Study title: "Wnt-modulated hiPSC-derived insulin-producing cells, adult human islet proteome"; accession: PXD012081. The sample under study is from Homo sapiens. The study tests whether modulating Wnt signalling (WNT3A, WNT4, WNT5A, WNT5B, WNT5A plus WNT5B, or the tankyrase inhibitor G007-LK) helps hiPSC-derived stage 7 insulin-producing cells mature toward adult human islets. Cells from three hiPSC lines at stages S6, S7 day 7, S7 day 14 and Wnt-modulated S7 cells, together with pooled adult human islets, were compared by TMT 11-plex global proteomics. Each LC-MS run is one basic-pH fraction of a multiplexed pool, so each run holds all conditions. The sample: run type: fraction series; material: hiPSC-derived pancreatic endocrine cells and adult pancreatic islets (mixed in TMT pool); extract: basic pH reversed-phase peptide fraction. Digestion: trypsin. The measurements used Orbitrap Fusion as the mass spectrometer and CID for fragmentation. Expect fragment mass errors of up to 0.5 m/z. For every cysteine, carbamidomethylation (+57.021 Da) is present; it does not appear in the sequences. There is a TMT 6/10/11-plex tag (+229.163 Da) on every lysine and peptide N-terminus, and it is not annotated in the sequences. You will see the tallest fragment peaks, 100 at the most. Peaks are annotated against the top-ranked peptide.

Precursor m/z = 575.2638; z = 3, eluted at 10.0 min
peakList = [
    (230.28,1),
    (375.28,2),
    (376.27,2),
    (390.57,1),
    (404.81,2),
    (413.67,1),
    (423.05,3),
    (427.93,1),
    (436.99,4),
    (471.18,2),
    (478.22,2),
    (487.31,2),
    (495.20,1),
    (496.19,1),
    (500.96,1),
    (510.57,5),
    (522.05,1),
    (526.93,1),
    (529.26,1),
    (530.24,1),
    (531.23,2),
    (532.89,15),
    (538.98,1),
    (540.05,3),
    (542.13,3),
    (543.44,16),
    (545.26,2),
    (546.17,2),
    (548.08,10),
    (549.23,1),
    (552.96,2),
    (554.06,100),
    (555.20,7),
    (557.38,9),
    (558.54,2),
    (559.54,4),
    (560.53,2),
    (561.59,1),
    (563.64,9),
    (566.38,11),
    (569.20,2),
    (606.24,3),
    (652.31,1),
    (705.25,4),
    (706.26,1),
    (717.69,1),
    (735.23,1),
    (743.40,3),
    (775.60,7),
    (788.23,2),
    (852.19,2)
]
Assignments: y6 705.25 | b11++ 775.60 | y6 iso1 706.26
Rank 1: QEM[+15.9949]THM[+15.9949]VNAMDR
Probability: 90%
Mods: oxidation on M3 and oxidation on M6
Precursor mass error: +0.3 ppm
Share of listed intensity explained: 5%
Bonds covered: 2 of 11
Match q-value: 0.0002
Organism: Homo sapiens
Measured neutral mass: 1722.770 Da